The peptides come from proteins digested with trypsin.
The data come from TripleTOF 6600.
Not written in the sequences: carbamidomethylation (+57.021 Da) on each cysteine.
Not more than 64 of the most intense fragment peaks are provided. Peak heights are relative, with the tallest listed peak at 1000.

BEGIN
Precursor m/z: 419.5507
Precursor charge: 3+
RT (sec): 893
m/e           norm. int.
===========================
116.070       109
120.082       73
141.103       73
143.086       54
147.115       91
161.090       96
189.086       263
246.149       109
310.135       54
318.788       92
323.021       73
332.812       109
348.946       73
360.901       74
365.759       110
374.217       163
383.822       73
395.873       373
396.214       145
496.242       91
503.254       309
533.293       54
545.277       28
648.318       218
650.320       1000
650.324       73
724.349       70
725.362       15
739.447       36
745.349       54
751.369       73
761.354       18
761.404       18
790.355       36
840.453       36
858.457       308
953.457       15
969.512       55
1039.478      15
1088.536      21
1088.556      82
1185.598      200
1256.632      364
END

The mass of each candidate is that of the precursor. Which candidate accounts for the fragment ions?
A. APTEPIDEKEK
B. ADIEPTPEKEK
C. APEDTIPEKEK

A (APTEPIDEKEK).

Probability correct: 99%
Peak labels: a2+ 141.10, y1+ 147.12, y10+++ 395.87, b5+ 496.24, y4+ 533.29, y5+ 648.32, b7+ 724.35, y6+ 761.40, y7-H2O+ 840.45, y7+ 858.46, y9+ 1088.56, y10+ 1185.60, parent+ 1256.63